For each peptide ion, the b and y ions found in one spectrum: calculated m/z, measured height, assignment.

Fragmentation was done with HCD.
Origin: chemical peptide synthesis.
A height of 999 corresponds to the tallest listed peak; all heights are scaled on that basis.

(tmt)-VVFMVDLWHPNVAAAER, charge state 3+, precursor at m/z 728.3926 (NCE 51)
mz:175.119 int:440 "y1" / mz:304.162 int:50 "y2" / mz:329.239 int:999 "b1" / mz:375.199 int:50 "y3" / mz:428.307 int:909 "b2" / mz:446.236 int:90 "y4" / mz:517.273 int:130 "y5" / mz:575.375 int:979 "b3" /
mz:616.341 int:80 "y6" / mz:706.416 int:490 "b4" / mz:730.384 int:90 "y7" / mz:805.484 int:120 "b5" / mz:827.437 int:290 "y8" / mz:920.511 int:549 "b6" / mz:964.496 int:30 "y9" / mz:1033.595 int:30 "b7"

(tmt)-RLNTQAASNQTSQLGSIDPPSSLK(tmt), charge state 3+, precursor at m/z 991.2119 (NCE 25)
mz:429.268 int:266 "y6(2+)" / mz:760.477 int:67 "y5" / mz:815.429 int:133 "b13(2+)" / mz:857.529 int:999 "y6" / mz:871.971 int:200 "b14(2+)" / mz:900.482 int:67 "b15(2+)" / mz:943.998 int:133 "b16(2+)" / mz:972.556 int:200 "y7" /
mz:1000.540 int:200 "b17(2+)" / mz:1058.053 int:999 "b18(2+)" / mz:1229.694 int:133 "y10"

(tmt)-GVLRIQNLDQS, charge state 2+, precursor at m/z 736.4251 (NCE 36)
mz:234.108 int:40 "y2" / mz:287.192 int:50 "b1" / mz:349.135 int:20 "y3" / mz:384.768 int:10 "b5(2+)" / mz:386.260 int:80 "b2" / mz:448.798 int:40 "b6(2+)" / mz:499.344 int:70 "b3" / mz:505.819 int:110 "b7(2+)" /
mz:562.361 int:60 "b8(2+)" / mz:619.875 int:999 "b9(2+)" / mz:655.445 int:30 "b4" / mz:683.904 int:130 "b10(2+)" / mz:768.529 int:10 "b5" / mz:896.588 int:10 "b6" / mz:1010.631 int:30 "b7" / mz:1086.590 int:20 "y9" /
mz:1123.715 int:10 "b8" / mz:1238.742 int:30 "b9"

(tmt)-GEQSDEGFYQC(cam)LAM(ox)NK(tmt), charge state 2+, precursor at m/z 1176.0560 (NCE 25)
mz:376.276 int:384 "y1" / mz:416.234 int:154 "b2" / mz:490.319 int:154 "y2" / mz:544.293 int:230 "b3" / mz:631.325 int:154 "b4" / mz:637.354 int:154 "y3" / mz:708.391 int:230 "y4" / mz:746.352 int:999 "b5" /
mz:875.394 int:538 "b6" / mz:981.506 int:230 "y6" / mz:1079.484 int:307 "b8" / mz:1109.564 int:154 "y7" / mz:1242.548 int:230 "b9" / mz:1272.628 int:154 "y8" / mz:1370.606 int:154 "b10" / mz:1476.718 int:154 "y10" /
mz:1605.760 int:307 "y11" / mz:1643.721 int:230 "b12" / mz:1714.758 int:230 "b13"

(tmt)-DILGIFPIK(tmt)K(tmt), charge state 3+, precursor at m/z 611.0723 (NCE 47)
mz:345.197 int:999 "b1" / mz:367.270 int:20 "y2(2+)" / mz:376.276 int:280 "y1" / mz:423.812 int:10 "y3(2+)" / mz:458.281 int:420 "b2" / mz:472.339 int:190 "y4(2+)" / mz:545.873 int:80 "y5(2+)" / mz:571.365 int:260 "b3" /
mz:628.387 int:789 "b4" / mz:630.926 int:20 "y7(2+)" / mz:687.468 int:20 "y8(2+)" / mz:733.534 int:100 "y2" / mz:741.471 int:250 "b5" / mz:846.618 int:40 "y3" / mz:888.539 int:100 "b6" / mz:943.670 int:150 "y4" /
mz:1090.739 int:40 "y5" / mz:1260.844 int:20 "y7"

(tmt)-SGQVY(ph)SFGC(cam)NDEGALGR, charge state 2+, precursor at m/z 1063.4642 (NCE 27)
mz:175.119 int:180 "y1" / mz:232.140 int:290 "y2" / mz:317.202 int:290 "b1" / mz:345.224 int:180 "y3" / mz:374.224 int:160 "b2" / mz:416.262 int:50 "y4" / mz:473.283 int:509 "y5" / mz:502.282 int:260 "b3" /
mz:601.351 int:310 "b4" / mz:602.326 int:999 "y6" / mz:717.353 int:80 "y7" / mz:831.396 int:80 "y8" / mz:844.380 int:230 "b5" / mz:931.412 int:90 "b6" / mz:991.426 int:60 "y9" / mz:1048.448 int:350 "y10" /
mz:1078.481 int:180 "b7" / mz:1135.502 int:100 "b8" / mz:1195.516 int:90 "y11" / mz:1282.548 int:150 "y12" / mz:1295.533 int:50 "b9" / mz:1409.576 int:60 "b10" / mz:1524.603 int:460 "b11" / mz:1525.578 int:330 "y13" /
mz:1624.646 int:110 "y14" / mz:1653.645 int:160 "b12" / mz:1781.704 int:60 "b14" / mz:1809.726 int:70 "y16" / mz:1951.809 int:50 "b16"

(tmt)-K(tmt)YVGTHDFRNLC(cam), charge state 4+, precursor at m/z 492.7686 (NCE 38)
mz:179.048 int:539 "y1" / mz:292.133 int:40 "y2" / mz:294.218 int:120 "b1(2+)" / mz:375.749 int:330 "b2(2+)" / mz:382.234 int:100 "b6(3+)" / mz:406.175 int:10 "y3" / mz:420.576 int:260 "b7(3+)" / mz:425.284 int:310 "b3(2+)" /
mz:453.794 int:869 "b4(2+)" / mz:469.599 int:30 "b8(3+)" / mz:481.219 int:110 "y7(2+)" / mz:504.318 int:999 "b5(2+)" / mz:521.633 int:210 "b9(3+)" / mz:559.647 int:260 "b10(3+)" / mz:562.277 int:110 "y4" / mz:572.848 int:70 "b6(2+)" /
mz:587.428 int:20 "b1" / mz:597.342 int:40 "b11(3+)" / mz:630.361 int:350 "b7(2+)" / mz:703.895 int:40 "b8(2+)" / mz:709.345 int:500 "y5" / mz:824.372 int:480 "y6" / mz:849.560 int:10 "b3" / mz:906.581 int:20 "b4" /
mz:961.431 int:30 "y7" / mz:1007.629 int:10 "b5" / mz:1119.500 int:20 "y9"